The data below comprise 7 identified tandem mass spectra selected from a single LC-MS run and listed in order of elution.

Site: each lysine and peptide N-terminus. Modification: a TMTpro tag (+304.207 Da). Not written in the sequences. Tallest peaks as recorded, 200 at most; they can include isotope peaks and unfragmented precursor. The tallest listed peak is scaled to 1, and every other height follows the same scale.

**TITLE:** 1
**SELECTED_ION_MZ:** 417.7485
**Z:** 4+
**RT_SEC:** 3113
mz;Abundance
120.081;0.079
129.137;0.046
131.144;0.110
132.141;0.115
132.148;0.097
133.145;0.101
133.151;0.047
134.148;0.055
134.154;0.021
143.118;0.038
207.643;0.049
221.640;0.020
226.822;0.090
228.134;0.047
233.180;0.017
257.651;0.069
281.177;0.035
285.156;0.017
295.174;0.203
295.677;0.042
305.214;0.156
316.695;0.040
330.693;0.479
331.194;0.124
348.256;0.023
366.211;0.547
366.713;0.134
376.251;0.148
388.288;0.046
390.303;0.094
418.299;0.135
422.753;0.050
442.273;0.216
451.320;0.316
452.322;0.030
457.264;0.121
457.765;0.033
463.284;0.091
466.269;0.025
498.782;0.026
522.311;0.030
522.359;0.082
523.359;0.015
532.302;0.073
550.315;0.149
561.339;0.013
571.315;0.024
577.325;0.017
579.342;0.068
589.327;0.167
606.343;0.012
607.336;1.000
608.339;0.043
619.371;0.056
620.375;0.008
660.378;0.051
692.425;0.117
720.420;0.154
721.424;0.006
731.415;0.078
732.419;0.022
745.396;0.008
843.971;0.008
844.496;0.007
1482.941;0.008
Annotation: 451.320: y1+ | 522.359: y2+ | 442.273: b1+ | 221.640: b1++ | 295.174: b2++ | 660.378: b3+ | 330.693: b3++ | 731.415: b4+ | 366.211: b4++ | 844.496: b5+ | 422.753: b5++ | 466.269: b6++ | 619.371: y3-NH3+ | 720.420: y4-NH3+ | 457.264: b6-H2O++ | 120.081: imm F | 305.214: tag ion | 129.137: tag reporter | 131.144: tag reporter | 132.141: tag reporter | 132.148: tag reporter | 133.145: tag reporter | 133.151: tag reporter | 134.148: tag reporter | 134.154: tag reporter | 295.677: b2++ 13C | 331.194: b3++ 13C | 366.713: b4++ 13C | 452.322: y1+ 13C | 457.765: b6-H2O++ 13C | 523.359: y2+ 13C | 620.375: y3-NH3+ 13C | 721.424: y4-NH3+ 13C | 732.419: b4+ 13C
ID: HFAALSTNAK, probability 0.99
PTMs: only the fixed ones
Mass error: -0.2 ppm
Stretches of unproven order: T7-N8

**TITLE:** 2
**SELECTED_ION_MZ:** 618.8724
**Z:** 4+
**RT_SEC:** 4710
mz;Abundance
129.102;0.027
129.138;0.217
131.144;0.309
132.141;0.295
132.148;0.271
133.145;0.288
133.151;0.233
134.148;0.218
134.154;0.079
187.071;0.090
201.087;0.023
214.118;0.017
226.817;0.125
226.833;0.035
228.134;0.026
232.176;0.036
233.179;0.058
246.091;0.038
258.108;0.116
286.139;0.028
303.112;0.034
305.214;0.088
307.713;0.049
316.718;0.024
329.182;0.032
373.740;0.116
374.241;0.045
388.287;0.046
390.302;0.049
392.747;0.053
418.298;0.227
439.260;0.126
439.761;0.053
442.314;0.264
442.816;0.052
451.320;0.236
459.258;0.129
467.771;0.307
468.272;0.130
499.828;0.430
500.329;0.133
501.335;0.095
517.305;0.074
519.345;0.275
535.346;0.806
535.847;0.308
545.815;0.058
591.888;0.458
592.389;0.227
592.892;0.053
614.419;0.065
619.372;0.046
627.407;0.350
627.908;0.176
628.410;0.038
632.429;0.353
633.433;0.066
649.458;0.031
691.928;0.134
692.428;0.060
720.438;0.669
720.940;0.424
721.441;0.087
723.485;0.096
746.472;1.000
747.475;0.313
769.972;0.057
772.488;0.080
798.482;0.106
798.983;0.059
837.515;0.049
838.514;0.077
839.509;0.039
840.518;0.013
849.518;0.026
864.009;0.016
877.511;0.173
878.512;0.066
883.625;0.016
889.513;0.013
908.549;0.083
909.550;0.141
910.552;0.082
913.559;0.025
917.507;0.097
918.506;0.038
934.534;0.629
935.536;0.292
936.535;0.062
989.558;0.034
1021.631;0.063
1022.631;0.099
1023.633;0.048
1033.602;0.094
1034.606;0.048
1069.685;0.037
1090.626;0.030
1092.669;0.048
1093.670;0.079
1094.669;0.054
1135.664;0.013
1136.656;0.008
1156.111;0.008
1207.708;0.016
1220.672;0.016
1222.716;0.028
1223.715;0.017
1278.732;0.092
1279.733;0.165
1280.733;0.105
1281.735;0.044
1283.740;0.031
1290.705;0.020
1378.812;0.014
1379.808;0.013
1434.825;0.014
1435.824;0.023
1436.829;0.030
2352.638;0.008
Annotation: 451.320: y1+ | 883.625: y2+ | 442.314: y2++ | 499.828: y3++ | 1069.685: y4+ | 535.346: y4++ | 591.888: y5++ | 627.407: y6++ | 691.928: y7++ | 720.438: y8++ | 769.972: y9++ | 798.482: y10++ | 864.009: y11++ | 418.298: b1+ | 519.345: b2+ | 632.429: b3+ | 746.472: b4+ | 877.511: b5+ | 934.534: b6+ | 1033.602: b7+ | 1090.626: b8+ | 1290.705: b10+ | 614.419: b3-H2O+ | 917.507: b6-NH3+ | 390.302: a1+ | 849.518: a5+ | 187.071: internal GE | 201.087: internal EA | 214.118: internal GVG | 228.134: internal LN | 246.091: internal NM | 258.108: internal GEA | 286.139: internal VGE | 303.112: internal NMG | 329.182: internal TLN | 619.372: internal ADK | 305.214: tag ion | 129.138: tag reporter | 131.144: tag reporter | 132.141: tag reporter | 132.148: tag reporter | 133.145: tag reporter | 133.151: tag reporter | 134.148: tag reporter | 134.154: tag reporter | 442.816: y2++ 13C | 500.329: y3++ 13C | 535.847: y4++ 13C | 592.389: y5++ 13C | 592.892: y5++ 13C2 | 627.908: y6++ 13C | 628.410: y6++ 13C2 | 633.433: b3+ 13C | 692.428: y7++ 13C | 720.940: y8++ 13C | 721.441: y8++ 13C2 | 747.475: b4+ 13C | 798.983: y10++ 13C | 878.512: b5+ 13C | 918.506: b6-NH3+ 13C | 935.536: b6+ 13C | 936.535: b6+ 13C2 | 1034.606: b7+ 13C
ID: ITLNMGVGEAIADKK, probability 0.99
PTMs: only the fixed ones
Mass error: +0.1 ppm
Stretches of unproven order: none

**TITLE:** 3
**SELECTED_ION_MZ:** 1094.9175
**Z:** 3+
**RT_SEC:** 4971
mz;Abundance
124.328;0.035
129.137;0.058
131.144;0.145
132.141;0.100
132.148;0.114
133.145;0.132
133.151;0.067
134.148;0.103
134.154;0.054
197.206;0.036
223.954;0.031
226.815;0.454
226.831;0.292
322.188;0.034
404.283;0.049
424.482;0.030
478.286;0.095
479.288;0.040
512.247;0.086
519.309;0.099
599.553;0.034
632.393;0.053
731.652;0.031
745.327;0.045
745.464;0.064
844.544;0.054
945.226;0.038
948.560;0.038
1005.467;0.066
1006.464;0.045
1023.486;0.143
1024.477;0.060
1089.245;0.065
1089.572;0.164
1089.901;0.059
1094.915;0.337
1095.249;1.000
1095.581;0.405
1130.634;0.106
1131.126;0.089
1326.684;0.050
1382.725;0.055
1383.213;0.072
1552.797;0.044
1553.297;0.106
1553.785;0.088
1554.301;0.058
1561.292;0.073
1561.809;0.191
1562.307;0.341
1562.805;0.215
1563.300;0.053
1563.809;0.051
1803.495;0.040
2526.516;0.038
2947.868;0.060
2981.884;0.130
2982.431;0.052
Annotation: 478.286: y3+ | 1023.486: y8+ | 512.247: y8++ | 1382.725: y23++ | 404.283: b1+ | 519.309: b2+ | 632.393: b3+ | 844.544: b5+ | 1130.634: b17++ | 1005.467: y8-H2O+ | 1089.245: p-NH3+++ | 1094.915: p+++ | 129.137: tag reporter | 131.144: tag reporter | 132.141: tag reporter | 132.148: tag reporter | 133.145: tag reporter | 133.151: tag reporter | 134.148: tag reporter | 134.154: tag reporter | 479.288: y3+ 13C | 1006.464: y8-H2O+ 13C | 1089.572: p-NH3+++ 13C | 1089.901: p-NH3+++ 13C2 | 1095.249: p+++ 13C | 1095.581: p+++ 13C2 | 1131.126: b17++ 13C
ID: VDILVNNAGGGGPKPFDMPMADFRR, probability 0.90
PTMs: only the fixed ones
Mass error: +0.2 ppm
Stretches of unproven order: L4-V5, N6-D17, M18-D22, F23-R25

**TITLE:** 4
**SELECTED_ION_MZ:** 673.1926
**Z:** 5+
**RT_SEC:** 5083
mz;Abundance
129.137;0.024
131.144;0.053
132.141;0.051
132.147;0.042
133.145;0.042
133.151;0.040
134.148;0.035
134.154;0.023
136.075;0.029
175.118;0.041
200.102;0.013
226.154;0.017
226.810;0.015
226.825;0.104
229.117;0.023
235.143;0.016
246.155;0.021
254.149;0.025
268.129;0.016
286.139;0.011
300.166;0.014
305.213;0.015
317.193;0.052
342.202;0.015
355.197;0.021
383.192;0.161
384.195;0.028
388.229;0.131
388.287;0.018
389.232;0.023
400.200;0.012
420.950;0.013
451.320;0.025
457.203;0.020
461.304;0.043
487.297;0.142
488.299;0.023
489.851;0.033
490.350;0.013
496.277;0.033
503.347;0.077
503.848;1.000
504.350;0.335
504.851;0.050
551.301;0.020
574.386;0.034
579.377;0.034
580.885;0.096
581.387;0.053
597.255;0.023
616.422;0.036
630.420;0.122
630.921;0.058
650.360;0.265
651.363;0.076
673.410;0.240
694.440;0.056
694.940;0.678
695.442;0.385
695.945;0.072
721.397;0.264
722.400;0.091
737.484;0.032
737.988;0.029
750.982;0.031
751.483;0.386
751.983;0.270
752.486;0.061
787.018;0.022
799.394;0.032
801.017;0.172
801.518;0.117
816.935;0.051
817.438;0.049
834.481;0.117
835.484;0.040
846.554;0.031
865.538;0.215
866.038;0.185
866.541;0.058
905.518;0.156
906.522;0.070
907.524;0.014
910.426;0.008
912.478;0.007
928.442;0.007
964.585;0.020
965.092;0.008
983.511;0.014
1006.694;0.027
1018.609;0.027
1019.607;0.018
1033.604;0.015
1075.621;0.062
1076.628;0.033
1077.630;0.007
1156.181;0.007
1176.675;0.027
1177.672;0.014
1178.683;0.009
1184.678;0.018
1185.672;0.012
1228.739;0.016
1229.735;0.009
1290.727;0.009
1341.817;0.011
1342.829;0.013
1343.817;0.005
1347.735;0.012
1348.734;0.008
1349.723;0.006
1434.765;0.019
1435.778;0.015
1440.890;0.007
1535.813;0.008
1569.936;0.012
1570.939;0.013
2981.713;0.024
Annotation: 175.118: y1+ | 246.155: y2+ | 317.193: y3+ | 388.229: y4+ | 487.297: y5+ | 650.360: y6+ | 721.397: y7+ | 834.481: y8+ | 905.518: y9+ | 1018.609: y10+ | 1075.621: y11+ | 1176.675: y12+ | 1347.735: y14+ | 1434.765: y15+ | 1535.813: y16+ | 816.935: y17++ | 461.304: b2+ | 574.386: b3+ | 1006.694: b4+ | 503.848: b4++ | 580.885: b6++ | 630.420: b7++ | 694.940: b8++ | 751.483: b9++ | 801.017: b10++ | 865.538: b11++ | 964.585: b13++ | 300.166: y3-NH3+ | 229.117: internal VE | 254.149: internal PGV | 268.129: internal GVE-H2O | 286.139: internal GVE | 342.202: internal VEL | 383.192: internal PGVE | 457.203: internal PTSGN | 496.277: internal PGVEL | 136.075: imm Y | 305.213: tag ion | 129.137: tag reporter | 131.144: tag reporter | 132.141: tag reporter | 132.147: tag reporter | 133.145: tag reporter | 133.151: tag reporter | 134.148: tag reporter | 134.154: tag reporter | 384.195: internal PGVE 13C | 389.232: y4+ 13C | 488.299: y5+ 13C | 504.350: b4++ 13C | 504.851: b4++ 13C2 | 581.387: b6++ 13C | 630.921: b7++ 13C | 651.363: y6+ 13C | 695.442: b8++ 13C | 695.945: b8++ 13C2 | 722.400: y7+ 13C | 751.983: b9++ 13C | 752.486: b9++ 13C2 | 801.518: b10++ 13C | 817.438: y17++ 13C | 835.484: y8+ 13C | 866.038: b11++ 13C | 866.541: b11++ 13C2 | 906.522: y9+ 13C | 907.524: y9+ 13C2 | 965.092: b13++ 13C | 1019.607: y10+ 13C | 1076.628: y11+ 13C | 1077.630: y11+ 13C2 | 1177.672: y12+ 13C | 1178.683: y12+ 13C2 | 1348.734: y14+ 13C | 1435.778: y15+ 13C
ID: GVLKPGVELVEPTSGNTGIALAYVAAAR, probability 0.99
PTMs: only the fixed ones
Mass error: -0.0 ppm
Stretches of unproven order: G1-V2, P5-G6, G15-N16

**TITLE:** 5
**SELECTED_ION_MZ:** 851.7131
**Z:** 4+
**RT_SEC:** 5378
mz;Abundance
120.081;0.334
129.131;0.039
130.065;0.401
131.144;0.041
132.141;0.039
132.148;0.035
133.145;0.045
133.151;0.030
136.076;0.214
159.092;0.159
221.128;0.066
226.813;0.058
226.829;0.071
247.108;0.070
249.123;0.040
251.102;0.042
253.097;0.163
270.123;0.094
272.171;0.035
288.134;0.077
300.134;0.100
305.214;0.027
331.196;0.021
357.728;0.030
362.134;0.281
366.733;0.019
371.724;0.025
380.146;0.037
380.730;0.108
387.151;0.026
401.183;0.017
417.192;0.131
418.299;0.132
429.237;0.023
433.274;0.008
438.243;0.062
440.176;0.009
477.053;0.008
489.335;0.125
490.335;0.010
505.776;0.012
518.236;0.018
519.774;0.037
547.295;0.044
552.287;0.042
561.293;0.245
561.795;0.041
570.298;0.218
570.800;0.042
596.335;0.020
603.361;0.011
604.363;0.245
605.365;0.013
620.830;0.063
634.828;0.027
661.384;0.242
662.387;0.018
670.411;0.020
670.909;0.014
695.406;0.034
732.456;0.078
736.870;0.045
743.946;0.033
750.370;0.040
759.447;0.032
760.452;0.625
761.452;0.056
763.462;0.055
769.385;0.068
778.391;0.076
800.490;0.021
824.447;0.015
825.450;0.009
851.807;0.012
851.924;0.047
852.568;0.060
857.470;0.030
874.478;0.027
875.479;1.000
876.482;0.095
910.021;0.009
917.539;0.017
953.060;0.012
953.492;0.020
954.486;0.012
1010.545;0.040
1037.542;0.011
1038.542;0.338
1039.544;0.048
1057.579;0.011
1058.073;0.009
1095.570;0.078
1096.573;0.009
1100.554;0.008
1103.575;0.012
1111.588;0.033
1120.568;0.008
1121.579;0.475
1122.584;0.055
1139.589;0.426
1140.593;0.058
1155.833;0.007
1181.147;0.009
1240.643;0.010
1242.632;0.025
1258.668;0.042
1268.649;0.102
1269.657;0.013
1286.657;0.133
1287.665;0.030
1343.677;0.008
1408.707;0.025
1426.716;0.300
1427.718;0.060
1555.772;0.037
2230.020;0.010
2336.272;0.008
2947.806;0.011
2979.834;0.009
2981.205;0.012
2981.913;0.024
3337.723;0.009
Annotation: 763.462: y5+ | 670.411: y8++ | 743.946: y9++ | 800.490: y10++ | 917.539: y12++ | 953.060: y13++ | 433.274: b1+ | 596.335: b2+ | 695.406: b3+ | 824.447: b4+ | 953.492: b5+ | 1100.554: b6+ | 120.081: imm F | 136.076: imm Y | 305.214: tag ion | 129.131: tag reporter | 131.144: tag reporter | 132.141: tag reporter | 132.148: tag reporter | 133.145: tag reporter | 133.151: tag reporter | 670.909: y8++ 13C | 825.450: b4+ 13C
ID: QYVEEFDGNIASFIFSGKPGTGK, probability 0.90
PTMs: only the fixed ones
Mass error: -1.4 ppm
Stretches of unproven order: D7-I10, S12-F13, S16-K18, P19-K23

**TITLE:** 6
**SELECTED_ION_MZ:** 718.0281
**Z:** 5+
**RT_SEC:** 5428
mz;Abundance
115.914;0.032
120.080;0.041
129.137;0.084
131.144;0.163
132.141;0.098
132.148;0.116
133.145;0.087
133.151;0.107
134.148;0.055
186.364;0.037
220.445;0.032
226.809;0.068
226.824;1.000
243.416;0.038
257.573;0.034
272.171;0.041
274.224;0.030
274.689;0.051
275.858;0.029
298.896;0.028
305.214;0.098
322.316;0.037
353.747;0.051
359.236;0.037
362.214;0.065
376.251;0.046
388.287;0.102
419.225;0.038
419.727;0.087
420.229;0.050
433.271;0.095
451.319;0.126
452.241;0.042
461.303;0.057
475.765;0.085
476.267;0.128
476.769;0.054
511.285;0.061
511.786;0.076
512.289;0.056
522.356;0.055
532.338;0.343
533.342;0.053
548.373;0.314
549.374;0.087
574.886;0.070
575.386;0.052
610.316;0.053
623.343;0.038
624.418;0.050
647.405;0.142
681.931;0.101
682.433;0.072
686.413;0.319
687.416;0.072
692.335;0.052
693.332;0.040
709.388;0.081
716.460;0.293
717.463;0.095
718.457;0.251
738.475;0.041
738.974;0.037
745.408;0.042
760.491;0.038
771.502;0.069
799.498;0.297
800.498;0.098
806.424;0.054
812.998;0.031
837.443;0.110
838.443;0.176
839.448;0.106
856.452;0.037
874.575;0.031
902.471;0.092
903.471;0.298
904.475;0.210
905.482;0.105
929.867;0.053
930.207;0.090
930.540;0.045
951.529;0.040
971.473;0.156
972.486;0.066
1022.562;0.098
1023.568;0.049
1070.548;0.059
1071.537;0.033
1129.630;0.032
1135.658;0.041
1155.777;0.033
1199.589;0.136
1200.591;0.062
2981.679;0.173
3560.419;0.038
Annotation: 451.319: y1+ | 548.373: y2+ | 274.689: y2++ | 574.886: y5++ | 624.418: y6++ | 681.931: y7++ | 738.475: y8++ | 929.867: y20+++ | 376.251: b1+ | 433.271: b2+ | 532.338: b3+ | 686.413: b5+ | 799.498: b6+ | 771.502: a6+ | 610.316: internal PPNSTL | 647.405: internal DVK | 760.491: internal LDVK | 120.080: imm F | 305.214: tag ion | 129.137: tag reporter | 131.144: tag reporter | 132.141: tag reporter | 132.148: tag reporter | 133.145: tag reporter | 133.151: tag reporter | 134.148: tag reporter | 533.342: b3+ 13C | 549.374: y2+ 13C | 575.386: y5++ 13C | 682.433: y7++ 13C | 687.416: b5+ 13C | 738.974: y8++ 13C | 800.498: b6+ 13C | 930.207: y20+++ 13C | 930.540: y20+++ 13C2
ID: AGVPGIPPNSTLVFDVELLDVKPAPK, probability 0.90
PTMs: only the fixed ones
Mass error: +1.1 ppm
Stretches of unproven order: P4-G5, P7-L18, K22-A24
Probably mixed in: FGNVDLALIPIGAYEPR, charge 3, m/z 717.07; its peaks: 272.171: y2+ | 623.343: b3+ | 692.335: y6+ | 837.443: b5+ | 902.471: y8+

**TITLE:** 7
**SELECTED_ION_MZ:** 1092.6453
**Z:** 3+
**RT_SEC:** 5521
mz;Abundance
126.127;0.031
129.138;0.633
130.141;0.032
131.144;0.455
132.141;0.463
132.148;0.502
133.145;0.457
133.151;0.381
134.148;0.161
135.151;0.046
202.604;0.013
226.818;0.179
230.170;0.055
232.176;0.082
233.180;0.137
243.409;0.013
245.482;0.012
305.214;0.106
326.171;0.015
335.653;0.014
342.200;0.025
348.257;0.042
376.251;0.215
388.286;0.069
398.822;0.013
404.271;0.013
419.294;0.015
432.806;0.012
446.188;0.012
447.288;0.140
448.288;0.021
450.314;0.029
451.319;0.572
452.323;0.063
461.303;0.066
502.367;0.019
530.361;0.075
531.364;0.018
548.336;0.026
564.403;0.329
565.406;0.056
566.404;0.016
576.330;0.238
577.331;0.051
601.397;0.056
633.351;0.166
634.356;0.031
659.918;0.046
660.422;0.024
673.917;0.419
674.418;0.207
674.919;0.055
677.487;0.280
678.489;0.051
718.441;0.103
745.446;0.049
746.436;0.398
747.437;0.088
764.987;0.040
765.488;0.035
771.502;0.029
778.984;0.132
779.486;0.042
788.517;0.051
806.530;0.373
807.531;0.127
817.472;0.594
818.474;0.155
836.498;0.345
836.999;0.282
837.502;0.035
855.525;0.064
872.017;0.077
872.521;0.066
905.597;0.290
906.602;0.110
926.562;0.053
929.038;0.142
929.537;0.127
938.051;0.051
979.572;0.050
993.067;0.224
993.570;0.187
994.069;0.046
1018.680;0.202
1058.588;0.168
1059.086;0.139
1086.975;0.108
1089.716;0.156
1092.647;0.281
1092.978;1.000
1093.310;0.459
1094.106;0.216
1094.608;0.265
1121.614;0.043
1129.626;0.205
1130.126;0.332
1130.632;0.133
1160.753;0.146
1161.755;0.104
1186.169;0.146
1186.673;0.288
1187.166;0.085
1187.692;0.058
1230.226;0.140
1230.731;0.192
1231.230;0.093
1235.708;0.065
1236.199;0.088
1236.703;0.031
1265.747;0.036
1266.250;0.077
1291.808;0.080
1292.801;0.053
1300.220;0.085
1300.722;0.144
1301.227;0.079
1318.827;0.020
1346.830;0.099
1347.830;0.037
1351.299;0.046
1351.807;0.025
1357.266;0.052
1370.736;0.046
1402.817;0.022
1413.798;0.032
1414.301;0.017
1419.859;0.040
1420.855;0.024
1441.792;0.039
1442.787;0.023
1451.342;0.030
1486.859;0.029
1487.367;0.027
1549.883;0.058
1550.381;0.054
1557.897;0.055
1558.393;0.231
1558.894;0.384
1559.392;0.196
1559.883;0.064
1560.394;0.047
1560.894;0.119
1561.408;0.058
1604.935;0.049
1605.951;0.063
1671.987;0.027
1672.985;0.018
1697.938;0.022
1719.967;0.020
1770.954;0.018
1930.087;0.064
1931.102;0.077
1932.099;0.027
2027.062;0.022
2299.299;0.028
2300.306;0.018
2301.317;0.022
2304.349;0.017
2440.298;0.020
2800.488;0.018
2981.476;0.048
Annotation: 451.319: y1+ | 564.403: y2+ | 677.487: y3+ | 806.530: y4+ | 905.597: y5+ | 1018.680: y6+ | 1089.716: y7+ | 1160.753: y8+ | 1419.859: y10+ | 1604.935: y12+ | 1719.967: y13+ | 1930.087: y15+ | 1230.226: y17++ | 1265.747: y18++ | 376.251: b1+ | 447.288: b2+ | 576.330: b3+ | 633.351: b4+ | 746.436: b5+ | 817.472: b6+ | 1346.830: b8+ | 673.917: b8++ | 778.984: b10++ | 1671.987: b11+ | 836.498: b11++ | 872.017: b12++ | 929.038: b13++ | 993.067: b14++ | 1058.588: b15++ | 1129.626: b17++ | 1186.169: b18++ | 1235.708: b19++ | 1300.220: b20++ | 788.517: y4-H2O+ | 1402.817: y10-NH3+ | 348.257: a1+ | 419.294: a2+ | 548.336: a3+ | 718.441: a5+ | 1318.827: a8+ | 1086.975: p-NH3+++ | 1092.647: p+++ | 326.171: internal PLD | 342.200: internal LVE | 502.367: internal PK-CO | 530.361: internal PK | 601.397: internal APK | 855.525: internal PKPLD | 926.562: internal PKPLDA | 305.214: tag ion | 126.127: tag reporter | 129.138: tag reporter | 130.141: tag reporter | 131.144: tag reporter | 132.141: tag reporter | 132.148: tag reporter | 133.145: tag reporter | 133.151: tag reporter | 134.148: tag reporter | 135.151: tag reporter | 448.288: b2+ 13C | 452.323: y1+ 13C | 531.364: internal PK 13C | 565.406: y2+ 13C | 577.331: b3+ 13C | 634.356: b4+ 13C | 674.418: b8++ 13C | 674.919: b8++ 13C2 | 678.489: y3+ 13C | 747.437: b5+ 13C | 779.486: b10++ 13C | 807.531: y4+ 13C | 818.474: b6+ 13C | 836.999: b11++ 13C | 837.502: b11++ 13C2 | 872.521: b12++ 13C | 906.602: y5+ 13C | 929.537: b13++ 13C | 993.570: b14++ 13C | 994.069: b14++ 13C2 | 1059.086: b15++ 13C | 1092.978: p+++ 13C | 1093.310: p+++ 13C2 | 1130.126: b17++ 13C | 1130.632: b17++ 13C2 | 1161.755: y8+ 13C | 1186.673: b18++ 13C | 1187.166: b18++ 13C2 | 1230.731: y17++ 13C | 1231.230: y17++ 13C2 | 1266.250: y18++ 13C | 1300.722: b20++ 13C | 1301.227: b20++ 13C2 | 1347.830: b8+ 13C | 1420.855: y10+ 13C | 1605.951: y12+ 13C | 1672.985: b11+ 13C | 1931.102: y15+ 13C | 1932.099: y15+ 13C2
ID: AAEGIAPKPLDANQMAALVELLK, probability 0.99
PTMs: only the fixed ones
Mass error: -0.1 ppm
Stretches of unproven order: P7-K8, P9-L10

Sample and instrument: Digestion: trypsin. Acquisition instrument: Orbitrap Fusion Lumos.